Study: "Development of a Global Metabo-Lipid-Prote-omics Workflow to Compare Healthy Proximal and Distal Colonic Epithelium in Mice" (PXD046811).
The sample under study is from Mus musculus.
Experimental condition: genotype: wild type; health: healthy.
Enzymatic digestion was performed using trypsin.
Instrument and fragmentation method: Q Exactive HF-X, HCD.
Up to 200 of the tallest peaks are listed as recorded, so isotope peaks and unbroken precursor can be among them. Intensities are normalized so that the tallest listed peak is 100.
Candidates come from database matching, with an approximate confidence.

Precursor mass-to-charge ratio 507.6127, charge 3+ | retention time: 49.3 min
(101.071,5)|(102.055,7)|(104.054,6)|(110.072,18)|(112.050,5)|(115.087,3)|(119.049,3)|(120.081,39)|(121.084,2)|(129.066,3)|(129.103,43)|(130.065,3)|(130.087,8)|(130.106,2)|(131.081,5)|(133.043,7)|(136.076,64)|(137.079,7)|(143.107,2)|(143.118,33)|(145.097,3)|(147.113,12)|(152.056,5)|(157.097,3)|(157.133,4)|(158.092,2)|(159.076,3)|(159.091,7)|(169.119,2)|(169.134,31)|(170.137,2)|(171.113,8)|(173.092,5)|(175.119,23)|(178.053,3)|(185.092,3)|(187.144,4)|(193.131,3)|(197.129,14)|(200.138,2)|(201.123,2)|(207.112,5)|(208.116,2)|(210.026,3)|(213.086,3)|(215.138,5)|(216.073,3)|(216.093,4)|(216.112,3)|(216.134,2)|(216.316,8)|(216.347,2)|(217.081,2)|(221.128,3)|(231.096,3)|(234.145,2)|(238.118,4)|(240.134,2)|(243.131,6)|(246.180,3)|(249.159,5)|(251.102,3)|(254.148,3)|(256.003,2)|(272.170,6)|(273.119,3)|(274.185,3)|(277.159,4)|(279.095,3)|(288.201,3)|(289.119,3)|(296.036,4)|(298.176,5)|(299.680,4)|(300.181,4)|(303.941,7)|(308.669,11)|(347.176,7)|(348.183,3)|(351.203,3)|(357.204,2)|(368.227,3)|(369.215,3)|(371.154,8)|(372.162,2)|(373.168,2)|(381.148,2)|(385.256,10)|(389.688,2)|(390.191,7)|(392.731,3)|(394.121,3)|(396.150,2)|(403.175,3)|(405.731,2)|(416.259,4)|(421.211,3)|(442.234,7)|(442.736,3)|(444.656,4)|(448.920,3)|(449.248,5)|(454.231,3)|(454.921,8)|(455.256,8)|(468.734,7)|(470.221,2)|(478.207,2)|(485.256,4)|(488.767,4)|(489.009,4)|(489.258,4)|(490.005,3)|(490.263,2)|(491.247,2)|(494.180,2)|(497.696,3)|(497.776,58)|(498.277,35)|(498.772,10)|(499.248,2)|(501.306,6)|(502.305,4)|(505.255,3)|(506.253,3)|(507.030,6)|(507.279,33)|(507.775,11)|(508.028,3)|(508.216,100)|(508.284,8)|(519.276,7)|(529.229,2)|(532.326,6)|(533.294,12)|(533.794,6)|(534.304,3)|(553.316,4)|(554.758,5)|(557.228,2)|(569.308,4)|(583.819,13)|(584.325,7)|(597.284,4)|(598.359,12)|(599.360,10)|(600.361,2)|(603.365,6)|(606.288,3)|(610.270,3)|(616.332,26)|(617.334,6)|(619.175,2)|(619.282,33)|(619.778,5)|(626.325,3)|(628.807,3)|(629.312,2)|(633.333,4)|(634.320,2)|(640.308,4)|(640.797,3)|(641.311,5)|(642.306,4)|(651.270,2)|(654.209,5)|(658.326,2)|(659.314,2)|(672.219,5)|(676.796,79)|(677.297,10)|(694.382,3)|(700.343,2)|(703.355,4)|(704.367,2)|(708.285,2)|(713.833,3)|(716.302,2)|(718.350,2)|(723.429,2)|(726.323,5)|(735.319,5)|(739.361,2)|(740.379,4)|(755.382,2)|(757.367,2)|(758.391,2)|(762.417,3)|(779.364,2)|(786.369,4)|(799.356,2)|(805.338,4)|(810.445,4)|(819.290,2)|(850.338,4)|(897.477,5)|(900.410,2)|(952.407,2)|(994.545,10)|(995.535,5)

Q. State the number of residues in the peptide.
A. Residues: 16.

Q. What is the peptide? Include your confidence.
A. ASPVTAPSSGLHAAVR
Assignment confidence: 0.99

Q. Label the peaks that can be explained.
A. imm. H 110.07, a_2 131.08, y_1-NH3 158.09, b_2 159.08, y_1 175.12, b_3-H2O 238.12, y_2 274.19, y_5^2+ 277.16, y_8^2+ 405.73, y_4 416.26, y_9^2+ 449.25, y_14^3+ 454.92, y_14^3+ isotope 455.26, y_10-H2O^2+ 488.77, y_10-NH3^2+ 489.26, y_10^2+ 497.78, y_10^2+ isotope 498.28, y_11^2+ 533.29, y_11^2+ isotope 533.79, y_5 553.32, y_12^2+ 583.82, y_12^2+ isotope 584.33, y_7 723.43, y_8 810.45, y_9 897.48, y_10 994.55
Probably co-isolated: ENHMC[Carbamidomethyl]FSPGSEVK, charge 3, m/z 507.89; its peaks: y_1 147.11, y_2 246.18, b_3 381.15, y_5 519.28, y_6 616.33, b_5 672.22, b_6 819.29